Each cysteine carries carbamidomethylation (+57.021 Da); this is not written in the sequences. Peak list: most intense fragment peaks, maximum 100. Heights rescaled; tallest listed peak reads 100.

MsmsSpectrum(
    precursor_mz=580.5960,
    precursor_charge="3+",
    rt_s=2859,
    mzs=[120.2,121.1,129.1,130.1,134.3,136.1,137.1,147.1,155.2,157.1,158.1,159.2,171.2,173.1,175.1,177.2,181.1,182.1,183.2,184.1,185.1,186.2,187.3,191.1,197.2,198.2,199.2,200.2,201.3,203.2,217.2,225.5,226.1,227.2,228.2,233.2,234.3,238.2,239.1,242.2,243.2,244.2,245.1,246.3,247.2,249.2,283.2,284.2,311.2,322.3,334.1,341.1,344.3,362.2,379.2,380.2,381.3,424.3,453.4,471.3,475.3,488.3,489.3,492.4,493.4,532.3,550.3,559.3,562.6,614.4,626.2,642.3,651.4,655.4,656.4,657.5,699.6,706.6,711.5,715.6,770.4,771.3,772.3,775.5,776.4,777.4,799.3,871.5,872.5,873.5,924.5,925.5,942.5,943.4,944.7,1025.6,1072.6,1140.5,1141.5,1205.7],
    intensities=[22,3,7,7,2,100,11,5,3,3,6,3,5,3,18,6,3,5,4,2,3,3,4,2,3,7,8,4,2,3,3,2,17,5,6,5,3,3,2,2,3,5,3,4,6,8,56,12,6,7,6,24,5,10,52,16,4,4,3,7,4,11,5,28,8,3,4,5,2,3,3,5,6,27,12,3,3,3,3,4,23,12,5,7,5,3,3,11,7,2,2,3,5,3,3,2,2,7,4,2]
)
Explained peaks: 175.1 = y1 +R | 322.3 = y2 +F | 379.2 = y3 +G | 492.4 = y4 +I | 655.4 = y5 +Y | 770.4 = y6 +D | 871.5 = y7 +T | 942.5 = y8 +A | 311.2 = b2 +YF | 651.4 = b5 +PQD | 158.1 = y1-NH3 | 362.2 = y3-NH3 | 475.3 = y4-NH3 | 1072.6 = y9-NH3 | 283.2 = a2 | 120.2 = Imm-F | 136.1 = Imm-Y | 493.4 = y4 isotope | 656.4 = y5 isotope | 771.3 = y6 isotope | 872.5 = y7 isotope | 943.4 = y8 isotope
Peptide: YFPQDM[+15.9949]ATDYIGFR
Certainty: 99%
Mods: oxidation on M6
Molecular formula: C80H110N18O24S
Mass error: +0.0 ppm
Matched intensity: 53%
Bond coverage: 10 of 13
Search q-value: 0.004
Precursor neutral mass: 1738.766 Da
Residues whose order the peaks leave open: Y1-F2, P3-D5

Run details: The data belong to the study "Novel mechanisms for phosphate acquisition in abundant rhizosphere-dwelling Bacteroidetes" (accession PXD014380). Taxonomy: Flavobacterium sp. 316. Experimental condition: strain: DSM2064 (UW101); treatment: phosphate replete; dose: 1.4 mM KH2PO4; medium: Minimal A medium with glucose. For digestion, trypsin was used. Tandem mass spectra were obtained on Orbitrap Fusion ETD. Low-resolution MS/MS; allow 0.5 m/z on fragment masses.